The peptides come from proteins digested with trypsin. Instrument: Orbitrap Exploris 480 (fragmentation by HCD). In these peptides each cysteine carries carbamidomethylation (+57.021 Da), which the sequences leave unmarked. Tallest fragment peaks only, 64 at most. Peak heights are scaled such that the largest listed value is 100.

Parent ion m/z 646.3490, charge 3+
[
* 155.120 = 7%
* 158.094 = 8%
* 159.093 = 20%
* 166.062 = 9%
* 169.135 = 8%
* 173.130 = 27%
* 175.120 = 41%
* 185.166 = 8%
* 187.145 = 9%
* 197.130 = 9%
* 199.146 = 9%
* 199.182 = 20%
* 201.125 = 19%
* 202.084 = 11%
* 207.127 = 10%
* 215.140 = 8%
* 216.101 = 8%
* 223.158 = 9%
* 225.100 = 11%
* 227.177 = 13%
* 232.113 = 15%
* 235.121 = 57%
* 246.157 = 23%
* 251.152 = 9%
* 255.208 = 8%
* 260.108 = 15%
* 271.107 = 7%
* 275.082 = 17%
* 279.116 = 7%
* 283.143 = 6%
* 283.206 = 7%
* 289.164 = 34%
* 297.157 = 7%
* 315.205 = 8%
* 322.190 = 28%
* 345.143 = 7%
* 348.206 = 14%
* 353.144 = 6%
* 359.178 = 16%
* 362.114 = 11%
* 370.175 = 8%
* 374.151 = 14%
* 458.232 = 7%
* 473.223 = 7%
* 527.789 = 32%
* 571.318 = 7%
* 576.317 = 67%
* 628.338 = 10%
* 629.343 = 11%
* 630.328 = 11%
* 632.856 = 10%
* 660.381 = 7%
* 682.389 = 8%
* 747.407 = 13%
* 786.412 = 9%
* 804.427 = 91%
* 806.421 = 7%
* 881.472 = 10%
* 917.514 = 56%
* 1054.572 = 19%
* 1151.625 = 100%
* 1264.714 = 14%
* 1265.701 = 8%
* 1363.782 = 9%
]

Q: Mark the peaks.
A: 175.120 -> y1; 246.157 -> y2; 747.407 -> y7; 804.427 -> y8; 917.514 -> y9; 1054.572 -> y10; 527.789 -> y10(2+); 1151.625 -> y11; 576.317 -> y11(2+); 1264.714 -> y12; 632.856 -> y12(2+); 1363.782 -> y13; 682.389 -> y13(2+); 201.125 -> b2; 158.094 -> y1-NH3; 571.318 -> y5-H2O; 297.157 -> b3-H2O; 173.130 -> a2; 187.145 -> internal TI-CO; 197.130 -> internal TI-H2O; 199.146 -> internal VV; 202.084 -> internal SN; 207.127 -> internal PH-CO; 215.140 -> internal TI; 216.101 -> internal GSA; 223.158 -> internal HI-CO; 232.113 -> internal CV-CO; 235.121 -> internal PH; 251.152 -> internal HI; 260.108 -> internal CV; 275.082 -> internal NC; 348.206 -> internal LPH; 359.178 -> internal CVV; 362.114 -> internal SNC; 374.151 -> internal NCV; 473.223 -> internal NCVV

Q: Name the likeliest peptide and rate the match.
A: LSNCVVLPHIGSATIEAR
Assignment confidence: very high, 99%

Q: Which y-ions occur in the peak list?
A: y1, y2, y7, y8, y9, y10, y11, y12 and y13.

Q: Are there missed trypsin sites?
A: No missed cleavages.

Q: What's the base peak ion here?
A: Peak at m/z 1151.625, assigned y11: the last 11 residues (PHIGSATIEAR), charge 1+.